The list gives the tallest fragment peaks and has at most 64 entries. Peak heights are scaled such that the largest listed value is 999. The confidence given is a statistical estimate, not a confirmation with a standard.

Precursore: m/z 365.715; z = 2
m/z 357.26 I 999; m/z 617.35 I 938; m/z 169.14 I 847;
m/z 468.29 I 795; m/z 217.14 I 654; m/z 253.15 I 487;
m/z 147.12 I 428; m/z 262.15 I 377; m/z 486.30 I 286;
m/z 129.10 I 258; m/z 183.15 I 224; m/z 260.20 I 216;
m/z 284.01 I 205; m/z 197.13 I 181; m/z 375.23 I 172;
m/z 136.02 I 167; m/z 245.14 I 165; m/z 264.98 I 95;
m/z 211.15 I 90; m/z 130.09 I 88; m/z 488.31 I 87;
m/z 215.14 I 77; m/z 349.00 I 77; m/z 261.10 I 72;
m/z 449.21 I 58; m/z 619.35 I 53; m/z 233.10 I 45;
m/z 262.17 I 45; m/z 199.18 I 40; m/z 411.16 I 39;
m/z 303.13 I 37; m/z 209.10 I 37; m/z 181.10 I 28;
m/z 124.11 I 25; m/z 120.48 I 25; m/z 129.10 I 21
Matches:
#1 LMEPLK (likely)
What each peak is: 147.12 (y1), 217.14 (a2), 245.14 (b2), 260.20 (y2), 357.26 (y3), 468.29 (y4-H2O)

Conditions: Sample species: Homo sapiens. Proteins were proteolysed with trypsin. Tandem mass spectra were obtained by HCD.